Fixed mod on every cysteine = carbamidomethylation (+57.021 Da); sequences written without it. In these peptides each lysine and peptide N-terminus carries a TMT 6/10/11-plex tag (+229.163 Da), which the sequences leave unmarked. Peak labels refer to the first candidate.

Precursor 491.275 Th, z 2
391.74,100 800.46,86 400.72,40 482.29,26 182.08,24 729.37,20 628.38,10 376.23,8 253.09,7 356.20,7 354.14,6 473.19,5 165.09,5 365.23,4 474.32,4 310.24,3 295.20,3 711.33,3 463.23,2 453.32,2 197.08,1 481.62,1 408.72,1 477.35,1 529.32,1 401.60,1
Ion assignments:
800.46,b6
482.29,prec-H2O++
182.08,y1
729.37,b5
628.38,b4
253.09,y2
354.14,y3
165.09,y1-NH3
711.33,b5-H2O
529.32,b3
Sequence: GLEVTAY
Probability: 99%
Formula: C42[13C]4H73N8[15N]O14
Monoisotopic mass: 980.5382 Da
Matched intensity: 51%
Bonds covered: 4 of 6
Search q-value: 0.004
Neutral mass: 980.535 Da
Specificity: one end was not made by the enzyme

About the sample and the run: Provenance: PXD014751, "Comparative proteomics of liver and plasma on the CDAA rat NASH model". The specimen is from Rattus norvegicus. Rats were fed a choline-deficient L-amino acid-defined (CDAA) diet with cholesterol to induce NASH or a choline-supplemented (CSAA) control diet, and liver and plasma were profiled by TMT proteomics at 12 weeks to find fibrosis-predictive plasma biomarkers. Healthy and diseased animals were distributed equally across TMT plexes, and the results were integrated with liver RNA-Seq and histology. Sample conditions: strain: Han Wistar (RjHan:WI); time: 12 weeks on diet; diet: CDAA and CSAA animals mixed in one TMT plex. The enzyme used for digestion was trypsin. Peptides were fragmented with CID and the spectra were recorded on Orbitrap Fusion Lumos. Fragment masses are of low resolution, good to about 0.5 m/z.